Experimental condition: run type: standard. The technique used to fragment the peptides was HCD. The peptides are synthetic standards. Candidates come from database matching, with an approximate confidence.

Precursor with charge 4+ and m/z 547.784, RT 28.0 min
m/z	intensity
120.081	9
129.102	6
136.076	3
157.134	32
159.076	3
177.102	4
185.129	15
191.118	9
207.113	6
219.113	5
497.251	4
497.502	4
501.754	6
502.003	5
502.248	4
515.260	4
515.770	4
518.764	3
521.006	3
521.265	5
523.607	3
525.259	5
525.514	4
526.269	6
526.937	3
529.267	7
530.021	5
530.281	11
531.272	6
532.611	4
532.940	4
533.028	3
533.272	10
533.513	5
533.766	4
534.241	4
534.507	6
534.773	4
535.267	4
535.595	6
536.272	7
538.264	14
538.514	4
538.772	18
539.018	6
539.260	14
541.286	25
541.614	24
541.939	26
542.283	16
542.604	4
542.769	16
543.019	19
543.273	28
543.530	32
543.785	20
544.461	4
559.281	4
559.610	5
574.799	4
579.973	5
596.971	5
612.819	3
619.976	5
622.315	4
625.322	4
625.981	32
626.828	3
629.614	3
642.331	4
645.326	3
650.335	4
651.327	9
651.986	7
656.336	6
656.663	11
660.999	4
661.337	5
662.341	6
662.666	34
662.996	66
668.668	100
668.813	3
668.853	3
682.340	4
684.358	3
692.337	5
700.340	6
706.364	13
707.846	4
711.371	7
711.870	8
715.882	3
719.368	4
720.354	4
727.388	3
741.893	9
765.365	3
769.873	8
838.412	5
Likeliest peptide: ALQSIHTTSTSQRLWSESR, 0.99
Molecular formula: C92H150N30O32 | Matched intensity: 34% | Precursor neutral mass: 2187.107 Da | Residues the ladder does not order: T8-S9, Q12-R13, L14-R19
Annotated peaks: 531.272 -> y8++; 574.799 -> y9++; 625.322 -> y10++; 719.368 -> y12++; 769.873 -> y13++; 838.412 -> y14++; 559.281 -> y14+++; 596.971 -> y15+++; 625.981 -> y16+++; 668.668 -> y17+++; 501.754 -> y17++++; 530.021 -> y18++++; 185.129 -> b2; 706.364 -> b13++; 157.134 -> a2; 543.273 -> p-H2O++++; 543.530 -> p-NH3++++; 502.003 -> y17++++ isotope; 543.785 -> p-NH3++++ isotope